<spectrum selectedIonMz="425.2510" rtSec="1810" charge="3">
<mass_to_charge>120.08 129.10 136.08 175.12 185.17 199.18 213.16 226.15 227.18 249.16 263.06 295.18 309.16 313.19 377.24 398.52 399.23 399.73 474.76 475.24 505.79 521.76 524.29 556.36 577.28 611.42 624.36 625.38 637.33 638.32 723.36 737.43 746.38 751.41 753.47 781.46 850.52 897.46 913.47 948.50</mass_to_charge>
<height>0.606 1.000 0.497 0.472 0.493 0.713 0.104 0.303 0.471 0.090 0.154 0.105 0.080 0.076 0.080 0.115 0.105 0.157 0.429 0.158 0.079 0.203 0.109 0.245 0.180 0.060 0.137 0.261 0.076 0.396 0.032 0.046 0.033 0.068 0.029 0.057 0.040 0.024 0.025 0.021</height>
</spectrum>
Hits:
1) ILVPKS[Phospho]PVKGR - confident, 99%
Chemical formula: C55H101N16O16P | Precursor mass error: -0.6 ppm | Cleavages seen: 5 of 10 | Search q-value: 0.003 | Protein's organism: Mus musculus | Neutral mass: 1272.731 Da | Order taken from the database: P4-K5, P7-G10
Peak labels:
175.12	y_1
199.18	a_2
227.18	b_2
313.19	y_6-H3PO4^2
377.24	y_7-H3PO4^2
474.76	y_8^2
524.29	y_9^2
556.36	y_5
625.38	y_6-H3PO4
723.36	y_6
753.47	y_7-H3PO4
850.52	y_8-H3PO4
948.50	y_8

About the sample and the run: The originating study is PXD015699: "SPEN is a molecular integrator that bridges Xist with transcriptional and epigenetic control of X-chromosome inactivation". The sample comes from Mus musculus. Conditions of this sample: material: nuclear extract; extract: GFP-trap immunoprecipitate. Proteins were digested with trypsin. Recorded with HCD fragmentation (instrument: Q Exactive HF-X).